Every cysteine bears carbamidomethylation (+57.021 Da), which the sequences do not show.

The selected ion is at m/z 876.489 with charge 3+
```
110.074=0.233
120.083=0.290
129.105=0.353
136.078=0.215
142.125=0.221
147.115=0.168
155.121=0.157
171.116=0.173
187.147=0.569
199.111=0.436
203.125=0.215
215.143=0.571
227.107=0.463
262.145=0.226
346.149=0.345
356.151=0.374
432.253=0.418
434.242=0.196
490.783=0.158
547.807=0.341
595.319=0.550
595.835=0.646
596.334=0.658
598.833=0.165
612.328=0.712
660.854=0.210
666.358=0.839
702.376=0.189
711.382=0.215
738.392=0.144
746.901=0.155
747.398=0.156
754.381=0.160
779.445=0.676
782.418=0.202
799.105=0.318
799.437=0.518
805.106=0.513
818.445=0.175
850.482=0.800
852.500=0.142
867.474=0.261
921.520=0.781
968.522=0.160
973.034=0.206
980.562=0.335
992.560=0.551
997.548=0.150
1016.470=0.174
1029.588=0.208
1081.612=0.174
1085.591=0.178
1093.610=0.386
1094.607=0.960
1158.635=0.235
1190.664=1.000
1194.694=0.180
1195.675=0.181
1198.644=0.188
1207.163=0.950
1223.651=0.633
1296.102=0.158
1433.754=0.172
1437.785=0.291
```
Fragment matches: y1-H2O (129.105) | Imm-Y (136.078) | y1 (147.115) | a2 (187.147) | b2 (215.143) | y2 (262.145) | y4 (432.253) | y5 (595.319) | y12++ (595.835) | y12++ M+1 (596.334) | y6 (666.358) | y7 (779.445) | y8 (850.482) | y9 (921.520) | y10 (992.560) | y11 (1093.610) | y12 (1190.664) | y14 (1433.754)
Proposed peptide: TITGLNVLRIINEPTAAAIAYGLDK
Conf.: strong
From protein: Heat shock-related 70 kDa protein 2 (HSPA2, P54652); Species: Homo sapiens; Neutral mass: 2626.445 Da

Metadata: The biological material was derived from Homo sapiens. Method used for fragmentation: HCD.